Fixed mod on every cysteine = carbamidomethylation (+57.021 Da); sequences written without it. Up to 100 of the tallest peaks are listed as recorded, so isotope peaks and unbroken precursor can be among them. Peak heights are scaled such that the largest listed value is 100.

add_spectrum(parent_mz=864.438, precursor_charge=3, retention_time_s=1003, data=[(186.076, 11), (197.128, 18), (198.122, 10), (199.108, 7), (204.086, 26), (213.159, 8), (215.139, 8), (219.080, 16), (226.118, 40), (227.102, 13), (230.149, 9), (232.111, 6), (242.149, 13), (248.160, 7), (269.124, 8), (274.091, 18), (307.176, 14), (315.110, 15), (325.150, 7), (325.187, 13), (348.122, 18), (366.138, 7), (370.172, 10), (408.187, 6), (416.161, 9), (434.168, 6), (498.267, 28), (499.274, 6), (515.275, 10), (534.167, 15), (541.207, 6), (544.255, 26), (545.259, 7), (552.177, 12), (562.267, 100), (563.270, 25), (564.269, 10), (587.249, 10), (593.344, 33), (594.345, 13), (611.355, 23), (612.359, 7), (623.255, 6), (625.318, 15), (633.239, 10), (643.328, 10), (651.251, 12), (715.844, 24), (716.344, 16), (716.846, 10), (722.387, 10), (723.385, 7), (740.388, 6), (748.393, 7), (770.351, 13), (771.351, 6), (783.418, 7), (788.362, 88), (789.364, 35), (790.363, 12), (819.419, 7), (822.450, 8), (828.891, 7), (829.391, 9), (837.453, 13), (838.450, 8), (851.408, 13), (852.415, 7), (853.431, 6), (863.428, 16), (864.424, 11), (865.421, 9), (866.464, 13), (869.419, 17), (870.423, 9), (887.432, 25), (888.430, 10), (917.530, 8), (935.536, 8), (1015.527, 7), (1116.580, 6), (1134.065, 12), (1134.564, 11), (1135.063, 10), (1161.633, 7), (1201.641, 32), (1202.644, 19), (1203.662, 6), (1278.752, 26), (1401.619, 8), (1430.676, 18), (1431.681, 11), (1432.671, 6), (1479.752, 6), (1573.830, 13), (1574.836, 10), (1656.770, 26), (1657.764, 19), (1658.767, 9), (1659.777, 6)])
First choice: VPQPGNTKIPEPGCTKVPEPGCTK
Certainty: confident
Modifications: only the fixed ones | Elemental formula: C111H183N31O36S2 | Intensity explained: 60% | Backbone bonds with an ion: 12 of 23
Assigned peaks: 562.267 y5, 788.362 y7, 226.118 internal-PQ, 789.364 y7 iso1, 498.267 internal-PGNTK, 1656.770 y15, 544.255 y5-H2O, 563.270 y5 iso1, 887.432 y8, 715.844 y13++, 611.355 internal-PGNTKI, 1657.764 y15 iso1, 1430.676 y13, 197.128 b2, 869.419 y8-H2O, 716.344 y13++ iso1, 307.176 b3-H2O, 770.351 y7-H2O, 325.187 b3, 227.102 internal-PE, 1134.065 y21++, 790.363 y7 iso2, 1134.564 y21++ iso1, 1431.681 y13 iso1, 643.328 internal-PGCTKV, 198.122 internal-PQ-CO, 888.430 y8 iso1, 1135.063 y21++ iso2, 716.846 y13++ iso2, 370.172 internal-PGNT, 564.269 y5 iso2, 230.149 y2-H2O, 1658.767 y15 iso2, 829.391 y15++ iso1, 870.423 y8-H2O iso1, 416.161 internal-PGCT, 935.536 b9, 917.530 b9-H2O, 269.124 internal-PGN, 822.450 b8, 1161.633 b11, 1015.527 y9, 199.108 internal-PE-CO, 248.160 y2, 828.891 y15++, 545.259 y5-H2O iso1, 612.359 internal-PGNTKI iso1, 1116.580 y10, 499.274 internal-PGNTK iso1, 541.207 internal-PEPGC, 771.351 y7-H2O iso1, 408.187 y3, 1659.777 y15 iso3

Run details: The sample was sourced from Homo sapiens. The peptides come from proteins digested with trypsin. Instrument: Q Exactive (fragmentation by HCD).